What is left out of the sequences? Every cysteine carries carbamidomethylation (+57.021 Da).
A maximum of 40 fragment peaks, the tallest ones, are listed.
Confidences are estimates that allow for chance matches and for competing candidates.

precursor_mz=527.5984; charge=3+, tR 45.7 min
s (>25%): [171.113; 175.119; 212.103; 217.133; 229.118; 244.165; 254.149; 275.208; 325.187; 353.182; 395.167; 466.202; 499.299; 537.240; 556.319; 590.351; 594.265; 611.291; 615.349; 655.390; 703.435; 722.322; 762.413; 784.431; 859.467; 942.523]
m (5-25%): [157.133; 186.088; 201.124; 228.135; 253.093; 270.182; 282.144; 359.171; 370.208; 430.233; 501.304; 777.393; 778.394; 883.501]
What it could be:
#1 AAHDAAGQPFNLGSPK (0.99)
PTMs: none; Chemical formula: C69H105N21O22; Bond coverage: 9 of 15; Protein: DNA polymerase I (polA, Q1LK25); Species: Cupriavidus metallidurans; Measured neutral mass: 1579.773 Da
Peak labels: y2 = 244.165, int(PFN) = 359.171, y4-18 = 370.208, b4 = 395.167, y8^2 = 430.233, b5 = 466.202, y5 = 501.304, b6 = 537.240, b7 = 594.265, y6 = 615.349, b8 = 722.322, y7 = 762.413, y8 = 859.467
Looks chimeric with: VAVEVGPVQR [z=2] - b2 = 171.113, y1 = 175.119, b3 = 270.182, y4 = 499.299, y5 = 556.319, y6 = 655.390, y7 = 784.431, y8 = 883.501

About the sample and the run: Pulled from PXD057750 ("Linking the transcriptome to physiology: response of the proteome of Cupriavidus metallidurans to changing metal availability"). Sample: Cupriavidus metallidurans CH34. Sample details: medium: Tris-buffered mineral salt medium with sodium gluconate. Peptides were produced with trypsin as the protease. The instrument was Orbitrap Exploris 480, and the fragmentation method was HCD.